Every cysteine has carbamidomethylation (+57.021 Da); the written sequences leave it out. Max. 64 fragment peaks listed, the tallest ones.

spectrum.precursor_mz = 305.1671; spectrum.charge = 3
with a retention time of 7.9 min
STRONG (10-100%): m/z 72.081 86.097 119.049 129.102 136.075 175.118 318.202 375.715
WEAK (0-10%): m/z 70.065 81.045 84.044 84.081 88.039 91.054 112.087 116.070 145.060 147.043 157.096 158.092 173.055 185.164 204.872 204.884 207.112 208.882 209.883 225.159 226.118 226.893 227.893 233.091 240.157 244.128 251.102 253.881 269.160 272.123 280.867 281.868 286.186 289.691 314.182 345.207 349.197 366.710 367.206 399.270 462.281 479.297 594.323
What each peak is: y4 = 479.297, y4++ = 240.157, y5++ = 318.202, y6++ = 375.715, y1-H2O = 129.102, y6-H2O++ = 366.710, y6-NH3++ = 367.206, a2 = 251.102, immonium K-NH3 = 84.081, immonium D = 88.039, immonium R-NH3 = 112.087, immonium Y = 136.075
Possible sequences:
1. YDRKGFK: moderate, 75%

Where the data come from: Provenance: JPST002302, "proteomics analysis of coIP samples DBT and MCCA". Source species: Mus musculus. Experimental condition: treatment: anti-DBT antibody pull-down. Digestion protease: trypsin. Instrument: Q Exactive, HCD.